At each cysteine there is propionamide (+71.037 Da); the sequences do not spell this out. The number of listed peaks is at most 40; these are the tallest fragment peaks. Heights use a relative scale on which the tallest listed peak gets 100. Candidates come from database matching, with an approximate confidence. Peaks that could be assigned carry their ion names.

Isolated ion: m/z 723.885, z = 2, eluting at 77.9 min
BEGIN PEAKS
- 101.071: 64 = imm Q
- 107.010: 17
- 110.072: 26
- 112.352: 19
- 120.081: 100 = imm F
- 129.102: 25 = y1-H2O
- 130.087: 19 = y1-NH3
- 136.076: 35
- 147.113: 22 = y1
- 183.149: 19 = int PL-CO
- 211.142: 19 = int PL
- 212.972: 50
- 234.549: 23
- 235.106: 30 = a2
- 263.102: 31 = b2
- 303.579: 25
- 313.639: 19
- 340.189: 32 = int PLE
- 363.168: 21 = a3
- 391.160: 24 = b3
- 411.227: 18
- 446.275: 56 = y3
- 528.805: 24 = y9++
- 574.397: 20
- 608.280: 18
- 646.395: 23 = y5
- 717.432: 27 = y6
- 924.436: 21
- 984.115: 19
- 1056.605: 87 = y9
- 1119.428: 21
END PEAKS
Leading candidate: FDQPLEASIWLK
Probability: 99%
Modifications: none | Chemical formula: C69H103N15O19 | Matched intensity: 66% | Cleavages seen: 6 of 11 | Protein match: Small ribosomal subunit protein mS29 (DAP3, P82922) | Residues: 177-188 | Order taken from the database: F1-D2, P4-E6, S8-I9, W10-L11

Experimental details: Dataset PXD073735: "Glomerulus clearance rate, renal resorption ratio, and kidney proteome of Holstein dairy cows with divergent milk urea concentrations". Organism(s): Bos taurus. Recorded for this sample: strain: German Holstein; material: kidney cortex and medulla; medium: total mixed ration, 15% crude protein. The protein sample was treated with trypsin for digestion. Acquisition was done on Q Exactive HF.